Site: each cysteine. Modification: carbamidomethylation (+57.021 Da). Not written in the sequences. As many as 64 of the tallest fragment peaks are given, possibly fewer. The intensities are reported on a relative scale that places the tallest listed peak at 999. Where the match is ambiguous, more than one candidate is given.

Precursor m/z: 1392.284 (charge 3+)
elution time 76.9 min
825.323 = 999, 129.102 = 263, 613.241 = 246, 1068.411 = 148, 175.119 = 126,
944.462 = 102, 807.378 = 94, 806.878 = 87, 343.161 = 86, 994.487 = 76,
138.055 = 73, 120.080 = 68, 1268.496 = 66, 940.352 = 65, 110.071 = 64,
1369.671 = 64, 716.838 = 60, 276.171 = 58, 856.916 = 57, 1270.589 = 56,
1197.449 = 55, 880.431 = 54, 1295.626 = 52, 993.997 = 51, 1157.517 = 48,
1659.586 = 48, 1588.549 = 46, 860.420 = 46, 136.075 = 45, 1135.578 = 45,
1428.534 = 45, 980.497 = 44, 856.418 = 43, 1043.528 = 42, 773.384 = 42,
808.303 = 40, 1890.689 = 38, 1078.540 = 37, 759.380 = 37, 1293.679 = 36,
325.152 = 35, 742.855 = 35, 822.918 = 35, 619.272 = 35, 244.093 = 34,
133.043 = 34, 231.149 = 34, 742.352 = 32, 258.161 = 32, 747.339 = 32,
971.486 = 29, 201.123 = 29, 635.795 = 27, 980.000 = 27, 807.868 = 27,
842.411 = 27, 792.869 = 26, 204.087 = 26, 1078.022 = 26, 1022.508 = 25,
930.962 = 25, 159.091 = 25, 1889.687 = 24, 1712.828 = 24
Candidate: KFPSGTFEQICHLVNEVVSLTEACCAEGADPDCYDR [0.99]
Matched intensity: 67% | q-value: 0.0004 | Species: Zalophus californianus | Residues the ladder does not order: K1-F2, P3-Q9, N15-E16, S19-L20, T21-E22, G28-A29, P31-D32, C33-D35
Interpreted peaks: 825.323 = y_6; 613.241 = y_4; 1068.411 = y_9; 175.119 = y_1; 944.462 = b_16^2; 343.161 = internal VNE; 120.080 = Imm-F; 1268.496 = y_11; 940.352 = y_7; 110.071 = Imm-H; 716.838 = b_12^2; 276.171 = b_2; 1197.449 = y_10; 1295.626 = b_11; 993.997 = b_17^2; 1659.586 = y_14; 1588.549 = y_13; 136.075 = Imm-Y; 1135.578 = b_10; 1428.534 = y_12; 1043.528 = b_18^2; 773.384 = b_13^2; 808.303 = y_6-17; 1890.689 = y_16 M+1; 1078.540 = b_19-17^2; 325.152 = internal VNE-18; 822.918 = b_14^2; 619.272 = internal PSGTFE; 244.093 = internal NE; 133.043 = Imm-C(cam); 258.161 = b_2-18; 201.123 = internal SL; 1078.022 = b_19-18^2; 1022.508 = b_9; 1889.687 = y_16

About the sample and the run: Species: Zalophus californianus. The digesting enzyme was trypsin. Run on Orbitrap Fusion Lumos.